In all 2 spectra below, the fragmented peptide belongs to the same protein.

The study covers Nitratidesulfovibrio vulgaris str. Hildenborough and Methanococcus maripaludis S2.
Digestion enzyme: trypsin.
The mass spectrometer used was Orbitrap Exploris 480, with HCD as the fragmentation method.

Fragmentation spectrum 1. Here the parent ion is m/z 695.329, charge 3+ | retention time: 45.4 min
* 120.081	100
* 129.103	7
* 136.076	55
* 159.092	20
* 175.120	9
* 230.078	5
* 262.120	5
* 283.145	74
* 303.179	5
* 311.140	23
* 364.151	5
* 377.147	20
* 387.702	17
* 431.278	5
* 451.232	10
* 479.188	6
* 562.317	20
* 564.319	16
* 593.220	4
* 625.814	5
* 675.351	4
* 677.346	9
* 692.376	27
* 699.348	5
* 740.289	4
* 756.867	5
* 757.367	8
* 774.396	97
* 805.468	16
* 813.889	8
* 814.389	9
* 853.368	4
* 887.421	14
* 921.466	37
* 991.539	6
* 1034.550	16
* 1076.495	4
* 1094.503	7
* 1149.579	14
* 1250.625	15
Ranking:
  FYFNDFTDLFPDMKQR	0.99
Fragment assignments: Imm-F 120.081, Imm-Y 136.076, y1 175.120, int. ND 230.078, int. FN 262.120, a2 283.145, y2 303.179, b2 311.140, int. DFT 364.151, int. FND 377.147, y6++ 387.702, y3 431.278, y4 562.317, y10++ 625.814, y5 677.346, y11++ 699.348, y12++ 756.867, y6-NH3 757.367, y6 774.396, y13++ 813.889, y13++ iso1 814.389, y14++ 887.421, y7 921.466, y8 1034.550, y9 1149.579, y10 1250.625
Likely interfering peptide: VDDGKITDYSWLQIFER [z=3] - y3 451.232, y4 564.319, y5 692.376, y7 991.539, b10 1094.503

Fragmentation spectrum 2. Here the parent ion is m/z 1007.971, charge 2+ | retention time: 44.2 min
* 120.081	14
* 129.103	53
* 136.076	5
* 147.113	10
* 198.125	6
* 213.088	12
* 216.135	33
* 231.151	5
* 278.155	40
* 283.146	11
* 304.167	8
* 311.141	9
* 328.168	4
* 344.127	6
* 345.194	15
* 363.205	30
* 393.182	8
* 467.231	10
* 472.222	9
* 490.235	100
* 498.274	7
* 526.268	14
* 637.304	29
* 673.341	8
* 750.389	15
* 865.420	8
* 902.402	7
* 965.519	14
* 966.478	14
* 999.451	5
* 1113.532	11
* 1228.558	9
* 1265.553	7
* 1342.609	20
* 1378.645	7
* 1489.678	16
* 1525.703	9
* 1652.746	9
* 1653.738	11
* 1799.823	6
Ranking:
  SKFYFNDFTDLFPDMK	0.99
Fragment assignments: Imm-F 120.081, y1-H2O 129.103, Imm-Y 136.076, y1 147.113, b2-H2O 198.125, int. PD 213.088, b2 216.135, y2 278.155, int. FY-CO 283.146, int. FY 311.141, int. PDM 344.127, b3-H2O 345.194, b3 363.205, y3 393.182, y4-H2O 472.222, y4 490.235, a4 498.274, b4 526.268, y5 637.304, b5 673.341, y6 750.389, y7 865.420, b7 902.402, y8 966.478, prec-NH3++ 999.451, y9 1113.532, y10 1228.558, b10 1265.553, y11 1342.609, b11 1378.645, y12 1489.678, b12 1525.703, y13 1652.746, y13 iso1 1653.738, y14 1799.823

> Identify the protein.
Protein DsvD (dsvD, Q46582, Nitratidesulfovibrio vulgaris).

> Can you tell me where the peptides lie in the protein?
SKFYFNDFTDLFPDMK (20-35), FYFNDFTDLFPDMKQR (22-37).

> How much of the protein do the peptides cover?
Coverage: 18 of 78 residues, 23%.